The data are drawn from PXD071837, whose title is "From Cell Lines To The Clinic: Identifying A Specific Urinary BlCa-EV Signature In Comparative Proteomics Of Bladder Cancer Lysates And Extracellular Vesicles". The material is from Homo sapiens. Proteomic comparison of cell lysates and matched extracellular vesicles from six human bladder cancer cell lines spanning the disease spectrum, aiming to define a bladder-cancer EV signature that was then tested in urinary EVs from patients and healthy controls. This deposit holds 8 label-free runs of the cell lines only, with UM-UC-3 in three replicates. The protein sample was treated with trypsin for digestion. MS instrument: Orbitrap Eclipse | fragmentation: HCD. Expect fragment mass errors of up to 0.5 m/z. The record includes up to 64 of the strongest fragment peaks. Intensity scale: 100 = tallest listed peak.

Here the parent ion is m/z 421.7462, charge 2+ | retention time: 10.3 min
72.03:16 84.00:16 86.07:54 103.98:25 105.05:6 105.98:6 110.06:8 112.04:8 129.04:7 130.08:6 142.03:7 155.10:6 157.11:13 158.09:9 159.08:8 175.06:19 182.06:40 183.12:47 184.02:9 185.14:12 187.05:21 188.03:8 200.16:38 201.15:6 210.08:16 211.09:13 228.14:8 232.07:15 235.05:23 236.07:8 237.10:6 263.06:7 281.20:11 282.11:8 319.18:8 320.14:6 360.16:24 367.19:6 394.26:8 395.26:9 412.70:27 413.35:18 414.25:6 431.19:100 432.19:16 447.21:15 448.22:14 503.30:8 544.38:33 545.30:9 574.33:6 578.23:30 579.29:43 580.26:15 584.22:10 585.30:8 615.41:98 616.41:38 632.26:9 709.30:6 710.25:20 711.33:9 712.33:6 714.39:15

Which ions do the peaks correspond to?
175.06 → y1 +R
232.07 → y2 +G
360.16 → y3 +Q
431.19 → y4 +A
544.38 → y5 +L
615.41 → y6 +A
714.39 → y7 +V
228.14 → b2 +QV
157.11 → y1-H2O
210.08 → b2-H2O
281.20 → b3-H2O
394.26 → b4-H2O
395.26 → b4-NH3
200.16 → a2
412.70 → precursor-H2O^2
72.03 → V immonium
86.07 → L/I immonium
432.19 → y4 M+1
545.30 → y5 M+1
616.41 → y6 M+1

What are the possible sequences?
QVALAQGR (0.99)